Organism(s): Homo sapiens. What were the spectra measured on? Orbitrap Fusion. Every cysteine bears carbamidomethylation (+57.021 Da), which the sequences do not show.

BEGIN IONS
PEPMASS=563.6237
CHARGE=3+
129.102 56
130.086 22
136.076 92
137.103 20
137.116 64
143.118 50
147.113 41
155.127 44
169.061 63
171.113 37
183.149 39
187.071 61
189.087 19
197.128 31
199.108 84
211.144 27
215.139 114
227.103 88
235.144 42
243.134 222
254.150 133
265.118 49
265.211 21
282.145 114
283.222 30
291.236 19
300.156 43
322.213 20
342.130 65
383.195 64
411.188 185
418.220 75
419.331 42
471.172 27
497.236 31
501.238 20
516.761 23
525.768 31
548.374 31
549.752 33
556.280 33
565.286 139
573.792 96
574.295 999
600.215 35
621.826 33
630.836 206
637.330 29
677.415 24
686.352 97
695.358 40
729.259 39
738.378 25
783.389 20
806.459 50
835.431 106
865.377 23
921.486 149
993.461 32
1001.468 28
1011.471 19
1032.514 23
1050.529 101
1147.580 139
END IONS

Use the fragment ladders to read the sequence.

Neutral mass 1687.849 Da (precursor m/z 563.6237, 3+).

Start at 19.018 (water plus a proton) and follow the y series from the C-terminus:
y1 155.127: +136.109 = K(+8.01)
y2 283.222: +128.095 = K
y3 419.331: +136.109 = K(+8.01)
y4 548.374: +129.043 = E
y5 677.415: +129.041 = E
y6 806.459: +129.044 = E
y7 921.486: +115.027 = D
y8 1050.529: +129.043 = E
y9 1147.580: +97.051 = P
Last y ion to whole peptide (MH+): 541.28 = a gap that this step does not resolve

b ladder, read from the N-terminal end, beginning with a proton (1.007):
b? 187.071: +186.064 = a gap (could be W, or A + D, or E + G, in either order)
b? 300.156: +113.085 = L/I

Across the two ladders, b 300.156 to the complement of y 1147.580: 242.13 = a gap (could be E + L/I, or K + N, in either order)

Together the steps give [186.064]L[242.13]PEDEEEK[Label:13C(6)15N(2)]KK[Label:13C(6)15N(2)], with each open stretch written as its mass. Any L could be I.

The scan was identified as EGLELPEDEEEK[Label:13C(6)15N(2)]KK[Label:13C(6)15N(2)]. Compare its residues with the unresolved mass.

Gap 186.064 -> EG (186.064)
Gap 242.13 -> EL (242.127)
Its calculated mass is 1687.849 Da, and the precursor gives 1687.849.

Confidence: high, 99%
What each peak is: 137.12 y1-18; 143.12 int. GL-28; 155.13 y1; 169.06 b2-18; 171.11 int. GL; 183.15 int. LP-28; 187.07 b2; 199.11 int. PE-28; 211.14 int. LP; 215.14 int. LE-28; 227.10 int. PE; 243.13 int. LE; 265.21 y2-18; 282.15 b3-18; 283.22 y2; 300.16 b3; 342.13 int. PED; 411.19 b4-18; 419.33 y3; 471.17 int. PEDE; 516.76 y8-18^2; 525.77 y8^2; 548.37 y4; 565.29 y9-18^2; 574.30 y9^2; 600.22 int. PEDEE; 621.83 y10-18^2; 630.84 y10^2; 677.42 y5; 686.35 y11-18^2; 695.36 y11^2; 729.26 int. PEDEEE; 806.46 y6; 921.49 y7; 1032.51 y8-18; 1050.53 y8; 1147.58 y9